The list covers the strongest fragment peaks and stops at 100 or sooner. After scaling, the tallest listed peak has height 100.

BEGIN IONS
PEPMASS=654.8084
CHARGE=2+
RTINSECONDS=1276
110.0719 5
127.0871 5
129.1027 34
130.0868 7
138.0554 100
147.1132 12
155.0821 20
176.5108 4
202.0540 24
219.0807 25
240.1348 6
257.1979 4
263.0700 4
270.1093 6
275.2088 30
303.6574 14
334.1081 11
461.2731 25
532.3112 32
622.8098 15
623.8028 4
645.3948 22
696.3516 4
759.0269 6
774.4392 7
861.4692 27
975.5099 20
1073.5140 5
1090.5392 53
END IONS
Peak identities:
147.1132: y(1) +K
275.2088: y(2) +K
461.2731: y(4) +GE
532.3112: y(5) +A
645.3948: y(6) +I
774.4392: y(7) +E
861.4692: y(8) +S
975.5099: y(9) +N
1090.5392: y(10) +D
219.0807: b(2) +AM[+15.9949]
334.1081: b(3) +D
129.1027: y(1)-H2O
130.0868: y(1)-NH3
257.1979: y(2)-H2O
1073.5140: y(10)-NH3
155.0821: b(2)-CH4SO
270.1093: b(3)-CH4SO
622.8098: precursor-CH4SO++
263.0700: M[+15.9949]D internal
Best match: AM[+15.9949]DNSEIAGEKK, probability 99%
Mods: oxidation on M2
Elemental formula: C52H89N15O22S
Monoisotopic mass: 1307.6027 Da
Matched intensity: 68%
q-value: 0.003
Protein: MICOS complex subunit MIC60 (IMMT, Q16891)
Location: 259-270
Protein's organism: Homo sapiens
Order taken from the database: A1-M2, G9-E10

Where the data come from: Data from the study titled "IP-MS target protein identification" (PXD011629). Conditions of this sample: material: SDS-PAGE gel band of immunoprecipitate; treatment: immunoprecipitation with monoclonal antibody; extract: antibody pull-down, in-gel digest. The enzyme used for digestion was trypsin. Dissociation method: HCD.